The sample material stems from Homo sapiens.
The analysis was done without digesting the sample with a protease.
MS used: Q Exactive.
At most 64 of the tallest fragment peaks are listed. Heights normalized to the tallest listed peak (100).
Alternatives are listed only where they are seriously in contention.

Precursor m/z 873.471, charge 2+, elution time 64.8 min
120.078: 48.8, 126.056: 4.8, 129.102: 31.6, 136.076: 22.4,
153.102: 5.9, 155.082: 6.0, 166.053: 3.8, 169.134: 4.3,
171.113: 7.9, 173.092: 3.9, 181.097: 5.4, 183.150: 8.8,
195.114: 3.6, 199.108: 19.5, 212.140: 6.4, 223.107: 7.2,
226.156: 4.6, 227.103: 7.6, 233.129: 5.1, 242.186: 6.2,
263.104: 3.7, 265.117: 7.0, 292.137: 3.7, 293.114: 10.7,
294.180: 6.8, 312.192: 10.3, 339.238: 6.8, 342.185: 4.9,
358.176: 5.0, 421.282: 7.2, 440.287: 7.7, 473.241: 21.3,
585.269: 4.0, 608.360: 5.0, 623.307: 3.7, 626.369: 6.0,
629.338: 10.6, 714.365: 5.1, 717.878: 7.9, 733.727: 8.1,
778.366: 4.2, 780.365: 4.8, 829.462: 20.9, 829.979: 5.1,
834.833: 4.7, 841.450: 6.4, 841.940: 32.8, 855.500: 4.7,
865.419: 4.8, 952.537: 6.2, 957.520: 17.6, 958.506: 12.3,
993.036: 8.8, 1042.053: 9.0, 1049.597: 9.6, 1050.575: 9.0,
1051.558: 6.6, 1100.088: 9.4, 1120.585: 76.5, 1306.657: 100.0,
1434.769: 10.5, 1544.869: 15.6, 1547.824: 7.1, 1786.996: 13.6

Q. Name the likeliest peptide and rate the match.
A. TPLKWYQSIRPPYP [near certain]

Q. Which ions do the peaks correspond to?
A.
| m/z | ion |
|---|---|
| 136.076 | imm Y |
| 171.113 | a2 |
| 181.097 | b2-18 |
| 195.114 | internal PP |
| 199.108 | b2 |
| 242.186 | internal LK |
| 294.180 | b3-18 |
| 312.192 | b3 |
| 339.238 | internal PLK |
| 358.176 | y3-18 |
| 440.287 | b4 |
| 473.241 | y4 |
| 608.360 | b5-18 |
| 626.369 | b5 |
| 629.338 | y5 |
| 717.878 | y11^2+ |
| 829.462 | y7 |
| 957.520 | y8 |
| 1120.585 | y9 |
| 1306.657 | y10 |
| 1434.769 | y11 |
| 1547.824 | y12 |

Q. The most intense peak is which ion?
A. The peak at m/z 1306.657 belongs to y10, i.e. the last 10 residues (WYQSIRPPYP), charge 1+.

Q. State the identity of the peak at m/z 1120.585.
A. The annotation at m/z 1120.585 is y9, which stands for the last 9 residues (YQSIRPPYP), charge 1+.